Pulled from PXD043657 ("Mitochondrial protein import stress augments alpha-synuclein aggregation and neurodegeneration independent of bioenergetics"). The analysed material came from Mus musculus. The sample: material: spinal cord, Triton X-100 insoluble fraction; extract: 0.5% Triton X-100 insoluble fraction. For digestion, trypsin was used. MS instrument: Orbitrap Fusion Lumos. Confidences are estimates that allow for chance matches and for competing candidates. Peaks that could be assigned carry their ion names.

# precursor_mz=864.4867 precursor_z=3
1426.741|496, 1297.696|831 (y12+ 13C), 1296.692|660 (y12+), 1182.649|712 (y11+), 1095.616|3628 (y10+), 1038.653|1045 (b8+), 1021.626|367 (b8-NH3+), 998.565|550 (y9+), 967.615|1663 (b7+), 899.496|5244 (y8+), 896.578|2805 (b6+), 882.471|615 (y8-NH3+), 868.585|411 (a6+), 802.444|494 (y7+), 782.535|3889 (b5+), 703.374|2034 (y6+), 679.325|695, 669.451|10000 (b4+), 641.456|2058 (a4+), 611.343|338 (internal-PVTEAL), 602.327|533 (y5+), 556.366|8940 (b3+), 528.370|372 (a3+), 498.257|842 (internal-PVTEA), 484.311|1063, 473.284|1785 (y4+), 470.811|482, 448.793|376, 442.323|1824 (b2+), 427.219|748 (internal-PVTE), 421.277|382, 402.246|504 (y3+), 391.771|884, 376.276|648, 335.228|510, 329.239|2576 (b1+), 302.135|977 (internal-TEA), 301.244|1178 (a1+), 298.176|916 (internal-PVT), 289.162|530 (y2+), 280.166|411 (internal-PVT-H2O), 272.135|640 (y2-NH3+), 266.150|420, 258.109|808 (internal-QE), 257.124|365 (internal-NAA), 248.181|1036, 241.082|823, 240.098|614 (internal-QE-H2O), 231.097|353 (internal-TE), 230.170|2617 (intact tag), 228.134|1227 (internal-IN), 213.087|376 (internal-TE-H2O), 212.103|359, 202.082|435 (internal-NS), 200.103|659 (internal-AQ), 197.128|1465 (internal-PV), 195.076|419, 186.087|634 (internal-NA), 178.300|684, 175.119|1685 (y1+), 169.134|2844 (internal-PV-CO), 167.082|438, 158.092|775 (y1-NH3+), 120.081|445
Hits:
1) [TMT6plex]-VINIINAAQENSPVPVTEALNR, probability 99%
Mods: a TMT 6/10/11-plex tag on the N-terminus
Molecular formula: C110[13C]4H192N31[15N]O36
Calculated monoisotopic mass: 2590.4282 Da
Matched intensity: 88%
Backbone bonds with an ion: 20 of 21
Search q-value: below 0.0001